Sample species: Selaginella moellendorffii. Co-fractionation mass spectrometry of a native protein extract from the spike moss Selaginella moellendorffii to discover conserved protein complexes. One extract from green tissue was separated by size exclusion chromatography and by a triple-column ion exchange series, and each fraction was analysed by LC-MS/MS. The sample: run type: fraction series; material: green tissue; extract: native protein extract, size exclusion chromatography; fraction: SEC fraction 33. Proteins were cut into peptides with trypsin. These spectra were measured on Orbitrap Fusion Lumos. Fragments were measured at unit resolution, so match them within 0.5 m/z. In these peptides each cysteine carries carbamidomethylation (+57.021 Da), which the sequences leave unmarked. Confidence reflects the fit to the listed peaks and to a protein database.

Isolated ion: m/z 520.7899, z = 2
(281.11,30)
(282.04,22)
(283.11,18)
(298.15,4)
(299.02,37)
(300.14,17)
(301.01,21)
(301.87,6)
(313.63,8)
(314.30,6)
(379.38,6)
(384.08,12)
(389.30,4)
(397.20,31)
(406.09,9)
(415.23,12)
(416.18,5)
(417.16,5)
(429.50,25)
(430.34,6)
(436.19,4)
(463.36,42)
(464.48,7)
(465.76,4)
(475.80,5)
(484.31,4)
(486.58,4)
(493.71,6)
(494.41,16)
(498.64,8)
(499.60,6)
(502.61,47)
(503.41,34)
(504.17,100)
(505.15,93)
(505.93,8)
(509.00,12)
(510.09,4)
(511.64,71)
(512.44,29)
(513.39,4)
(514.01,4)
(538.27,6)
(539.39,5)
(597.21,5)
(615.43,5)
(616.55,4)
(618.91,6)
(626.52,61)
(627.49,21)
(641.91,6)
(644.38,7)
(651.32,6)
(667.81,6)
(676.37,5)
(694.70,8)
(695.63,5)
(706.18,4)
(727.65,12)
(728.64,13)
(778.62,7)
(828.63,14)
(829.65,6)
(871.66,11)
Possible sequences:
  DPTTPAGIIR: strong
Chemical formula: C45H77N13O15; Precursor mass error: -0.9 ppm; Intensity explained: 30%; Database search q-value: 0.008; Residues the ladder does not order: P5-R10
Fragment assignments:
626.52: y6
727.65: y7
828.63: y8
463.36: y9 2+
314.30: b3
415.23: b4
406.09: y8-H2O 2+
397.20: b4-H2O
494.41: b5-H2O
511.64: precursor-H2O 2+
416.18: b4 isotope
627.49: y6 isotope
829.65: y8 isotope